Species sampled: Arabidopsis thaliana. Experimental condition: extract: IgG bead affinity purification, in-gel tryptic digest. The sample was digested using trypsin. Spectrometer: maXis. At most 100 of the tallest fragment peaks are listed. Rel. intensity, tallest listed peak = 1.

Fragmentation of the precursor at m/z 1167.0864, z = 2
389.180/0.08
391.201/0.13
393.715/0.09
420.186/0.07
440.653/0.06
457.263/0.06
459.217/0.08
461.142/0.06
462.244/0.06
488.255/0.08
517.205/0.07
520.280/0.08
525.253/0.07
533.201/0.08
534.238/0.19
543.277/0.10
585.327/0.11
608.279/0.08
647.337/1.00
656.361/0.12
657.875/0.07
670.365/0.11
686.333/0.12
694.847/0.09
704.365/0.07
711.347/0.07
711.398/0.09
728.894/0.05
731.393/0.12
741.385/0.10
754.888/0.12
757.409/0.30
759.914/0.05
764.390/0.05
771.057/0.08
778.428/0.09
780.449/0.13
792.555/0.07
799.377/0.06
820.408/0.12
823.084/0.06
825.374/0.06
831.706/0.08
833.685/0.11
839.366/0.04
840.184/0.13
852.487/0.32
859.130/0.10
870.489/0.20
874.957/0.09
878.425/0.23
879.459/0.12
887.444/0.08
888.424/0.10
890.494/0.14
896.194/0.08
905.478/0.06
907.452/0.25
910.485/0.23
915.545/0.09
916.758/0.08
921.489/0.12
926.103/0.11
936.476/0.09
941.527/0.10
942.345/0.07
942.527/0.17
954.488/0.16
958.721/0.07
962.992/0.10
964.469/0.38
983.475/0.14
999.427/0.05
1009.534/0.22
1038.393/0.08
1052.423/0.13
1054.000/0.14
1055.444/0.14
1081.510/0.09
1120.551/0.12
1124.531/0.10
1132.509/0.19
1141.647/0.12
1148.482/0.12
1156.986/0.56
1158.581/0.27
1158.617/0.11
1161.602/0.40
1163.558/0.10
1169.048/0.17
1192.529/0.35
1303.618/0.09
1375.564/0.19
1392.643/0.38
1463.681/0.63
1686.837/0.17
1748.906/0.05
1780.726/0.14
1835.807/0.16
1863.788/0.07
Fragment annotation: 457.263 is b4; 585.327 is b5; 647.337 is y7; 656.361 is b6; 757.409 is b7; 852.487 is b8-18; 870.489 is b8; 941.527 is b9; 1141.647 is b11; 1158.581 is prec-17^2; 1192.529 is y12; 1392.643 is y14; 1463.681 is y15; 1686.837 is b16
Hits:
* ITELQATIASIDDDSLPSSAGTK [0.90]
Theoretical neutral mass: 2332.1646 Da; Intensity explained: 29%; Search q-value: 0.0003